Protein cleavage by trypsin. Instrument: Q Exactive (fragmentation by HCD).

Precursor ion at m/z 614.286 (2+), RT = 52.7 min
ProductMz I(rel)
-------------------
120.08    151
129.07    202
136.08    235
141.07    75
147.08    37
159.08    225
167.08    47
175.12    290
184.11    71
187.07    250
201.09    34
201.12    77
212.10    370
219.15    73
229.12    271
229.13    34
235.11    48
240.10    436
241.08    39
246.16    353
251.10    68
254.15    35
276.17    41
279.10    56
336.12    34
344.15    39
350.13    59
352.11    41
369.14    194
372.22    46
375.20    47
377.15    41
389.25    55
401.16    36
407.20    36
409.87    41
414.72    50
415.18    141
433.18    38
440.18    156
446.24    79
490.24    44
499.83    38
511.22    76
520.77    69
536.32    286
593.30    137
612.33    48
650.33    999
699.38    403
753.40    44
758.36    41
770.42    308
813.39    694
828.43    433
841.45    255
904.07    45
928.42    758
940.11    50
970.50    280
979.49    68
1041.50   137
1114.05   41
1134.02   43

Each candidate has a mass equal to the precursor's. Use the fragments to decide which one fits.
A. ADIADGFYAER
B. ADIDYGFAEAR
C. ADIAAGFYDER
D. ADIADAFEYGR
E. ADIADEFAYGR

B (ADIDYGFAEAR).

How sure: near certain, 99%
Peak identities: 175.12 y1; 246.16 y2; 375.20 y3; 446.24 y4; 593.30 y5; 650.33 y6; 813.39 y7; 407.20 y7++; 928.42 y8; 1041.50 y9; 187.07 b2; 415.18 b4; 229.13 y2-NH3; 159.08 a2; 201.09 int(AE); 201.12 int(DI-CO); 229.12 int(DI); 251.10 int(DY-CO); 279.10 int(DY); 336.12 int(DYG); 344.15 int(DID); 120.08 imm. F; 136.08 imm. Y